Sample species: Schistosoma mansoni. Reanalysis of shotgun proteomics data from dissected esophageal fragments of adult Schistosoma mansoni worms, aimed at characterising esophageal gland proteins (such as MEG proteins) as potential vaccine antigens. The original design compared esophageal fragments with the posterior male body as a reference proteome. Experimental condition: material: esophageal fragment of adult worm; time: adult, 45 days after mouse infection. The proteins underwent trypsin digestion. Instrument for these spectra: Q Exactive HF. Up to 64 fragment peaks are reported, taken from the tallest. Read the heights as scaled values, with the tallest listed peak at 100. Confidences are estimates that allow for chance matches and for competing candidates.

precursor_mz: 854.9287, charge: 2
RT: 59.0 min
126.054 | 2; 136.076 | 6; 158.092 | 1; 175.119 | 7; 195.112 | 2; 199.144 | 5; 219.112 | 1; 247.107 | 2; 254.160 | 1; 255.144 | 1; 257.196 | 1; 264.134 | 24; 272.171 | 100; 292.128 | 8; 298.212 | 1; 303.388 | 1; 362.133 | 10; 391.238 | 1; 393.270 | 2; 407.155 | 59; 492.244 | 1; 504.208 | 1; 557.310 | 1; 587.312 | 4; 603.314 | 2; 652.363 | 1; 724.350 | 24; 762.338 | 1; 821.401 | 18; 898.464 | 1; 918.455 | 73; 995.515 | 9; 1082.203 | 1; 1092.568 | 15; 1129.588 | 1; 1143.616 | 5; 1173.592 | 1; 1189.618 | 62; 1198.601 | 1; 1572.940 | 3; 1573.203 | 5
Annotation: 272.171 y2, 1189.618 y11, 407.155 b3, 264.134 a2, 1092.568 y10, 995.515 y9, 292.128 b2, 175.119 y1, 136.076 immonium Y, 587.312 y5, 603.314 int(PPPPVD), 195.112 int(PP), 255.144 y2-NH3, 254.160 y2-H2O, 898.464 y8, 158.092 y1-NH3
Peptide candidates: {"[Carbamidomethyl]-AYDIPPPPVDISDPR": 0.70}
Observed mass: 1707.843 Da